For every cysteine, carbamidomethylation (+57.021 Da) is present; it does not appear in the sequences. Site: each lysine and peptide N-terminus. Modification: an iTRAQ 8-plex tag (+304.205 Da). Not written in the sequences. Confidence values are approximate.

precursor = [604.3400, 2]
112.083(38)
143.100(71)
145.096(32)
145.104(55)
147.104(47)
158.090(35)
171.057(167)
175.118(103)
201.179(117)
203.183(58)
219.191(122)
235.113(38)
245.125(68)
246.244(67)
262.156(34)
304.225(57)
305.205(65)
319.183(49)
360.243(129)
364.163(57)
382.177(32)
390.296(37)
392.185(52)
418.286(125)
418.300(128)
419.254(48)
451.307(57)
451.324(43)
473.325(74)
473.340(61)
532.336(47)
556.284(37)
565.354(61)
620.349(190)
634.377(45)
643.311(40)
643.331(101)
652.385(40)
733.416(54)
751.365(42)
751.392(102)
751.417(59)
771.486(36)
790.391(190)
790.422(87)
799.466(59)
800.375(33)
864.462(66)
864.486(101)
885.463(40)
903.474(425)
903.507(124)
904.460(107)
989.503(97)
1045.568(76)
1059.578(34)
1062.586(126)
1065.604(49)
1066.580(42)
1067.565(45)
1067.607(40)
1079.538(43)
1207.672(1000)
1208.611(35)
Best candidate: LFSFFSR, probability 99%
Elemental formula: C52[13C]7H86N13[15N]O13
Calculated mass: 1206.6704 Da
Protein's organism: Mus musculus
Assigned peaks: 158.090 y1-NH3+, 175.118 y1+, 245.125 y2-NH3+, 262.156 y2+, 390.296 a1+, 392.185 y3-NH3+, 418.300 b1+, 556.284 y4+, 565.354 b2+, 634.377 b3-H2O+, 643.311 y5+, 652.385 b3+, 790.391 y6+, 799.466 b4+, 1207.672 parent+

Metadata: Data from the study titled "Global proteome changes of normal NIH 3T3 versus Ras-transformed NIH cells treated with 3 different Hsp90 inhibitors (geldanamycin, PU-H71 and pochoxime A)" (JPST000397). The sample was obtained from Mus musculus. Sample conditions: material: cultured fibroblast cells; time: 24 h treatment; medium: DMEM with 10% fetal bovine serum; mixed in run: normal NIH-3T3 and Ras-transformed NIH-3T3 cells treated with vehicle (DMSO), geldanamycin, PU-H71 or pochoxime A. Proteolysis: trypsin. Instrument: TripleTOF 5600.